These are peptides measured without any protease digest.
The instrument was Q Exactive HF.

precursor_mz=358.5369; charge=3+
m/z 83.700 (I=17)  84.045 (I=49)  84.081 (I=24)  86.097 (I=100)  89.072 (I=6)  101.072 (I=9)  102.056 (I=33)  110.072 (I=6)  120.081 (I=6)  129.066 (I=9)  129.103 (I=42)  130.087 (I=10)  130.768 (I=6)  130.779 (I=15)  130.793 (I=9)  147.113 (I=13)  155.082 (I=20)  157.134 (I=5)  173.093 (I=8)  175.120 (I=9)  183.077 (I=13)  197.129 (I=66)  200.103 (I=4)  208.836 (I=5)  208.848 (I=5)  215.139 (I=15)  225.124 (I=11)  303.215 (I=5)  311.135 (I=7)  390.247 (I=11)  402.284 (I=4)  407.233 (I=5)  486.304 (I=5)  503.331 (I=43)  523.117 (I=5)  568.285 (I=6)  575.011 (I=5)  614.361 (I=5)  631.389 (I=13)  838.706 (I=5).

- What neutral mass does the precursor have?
  1072.589 Da, i.e. (m/z − 1.00728) × 3.

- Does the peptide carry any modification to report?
  Negative.

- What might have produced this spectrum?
  ELEAQTRVK
Match probability: 99%

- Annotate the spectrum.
  147.11 [y1]; 402.28 [y3]; 503.33 [y4]; 631.39 [y5]; 129.10 [y1-H2O]; 130.09 [y1-NH3]; 486.30 [y4-NH3]; 614.36 [y5-NH3]; 407.23 [y7-H2O(2+)]; 225.12 [b2-H2O]; 102.06 [a1]; 215.14 [a2]; 200.10 [int AQ]; 84.05 [imm(E-H2O)]; 84.08 [imm(K-NH3)]; 86.10 [imm(L/I)]; 101.07 [imm(Q)]